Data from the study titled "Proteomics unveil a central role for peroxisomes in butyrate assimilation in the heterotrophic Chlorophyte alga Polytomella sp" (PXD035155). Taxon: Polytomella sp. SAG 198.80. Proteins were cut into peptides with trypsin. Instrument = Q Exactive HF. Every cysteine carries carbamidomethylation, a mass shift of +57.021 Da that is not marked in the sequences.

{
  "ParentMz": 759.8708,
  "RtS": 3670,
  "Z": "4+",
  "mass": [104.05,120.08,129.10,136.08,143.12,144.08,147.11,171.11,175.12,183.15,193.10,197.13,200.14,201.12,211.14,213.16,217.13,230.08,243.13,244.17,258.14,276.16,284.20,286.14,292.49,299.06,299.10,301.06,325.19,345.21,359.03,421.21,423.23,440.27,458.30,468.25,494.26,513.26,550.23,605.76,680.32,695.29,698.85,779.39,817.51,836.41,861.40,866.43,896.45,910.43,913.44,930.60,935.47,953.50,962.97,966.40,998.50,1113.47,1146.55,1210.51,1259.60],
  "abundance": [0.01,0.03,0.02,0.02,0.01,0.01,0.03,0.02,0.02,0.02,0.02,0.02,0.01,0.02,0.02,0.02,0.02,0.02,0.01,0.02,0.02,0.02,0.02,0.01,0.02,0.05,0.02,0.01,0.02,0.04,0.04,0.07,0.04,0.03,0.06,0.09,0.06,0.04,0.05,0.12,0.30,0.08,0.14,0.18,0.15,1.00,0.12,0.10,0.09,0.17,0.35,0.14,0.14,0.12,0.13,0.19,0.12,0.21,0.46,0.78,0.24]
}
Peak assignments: y1 +K 147.11, y2 +E 276.16, y3 +F 423.23, y4 +A 494.26, y6 +AD 680.32, y7 +V 779.39, y8 +M 910.43, b4 550.23, b7 +TPL 861.40, b10 +VAD 1146.55, b12 2+ +IH 698.85, b14 2+ +FQ 836.41, b16 2+ +PG 913.44, b17 2+ +V 962.97, b18 2+ +A 998.50, y1-H2O 129.10, y2-H2O 258.14, internal VA-CO 143.12, internal VA 171.11, internal PL-CO 183.15, internal PL 211.14, internal LV 213.16, internal LVA 284.20, internal VAD 286.14, internal PGVA 325.19, immonium M 104.05, immonium F 120.08, immonium Y 136.08
Hits: {"DRYDTPLVADIHFQPGVAMMVADAFEK": "confident"}
Molecular formula: C136H206N34O41S2; Monoisotopic mass: 3035.4521 Da; Share of listed intensity explained: 53%; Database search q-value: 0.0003; Order taken from the database: D1-D4, T5-L7, V8-D10, I11-H12, F13-Q14, P15-G16, A22-D23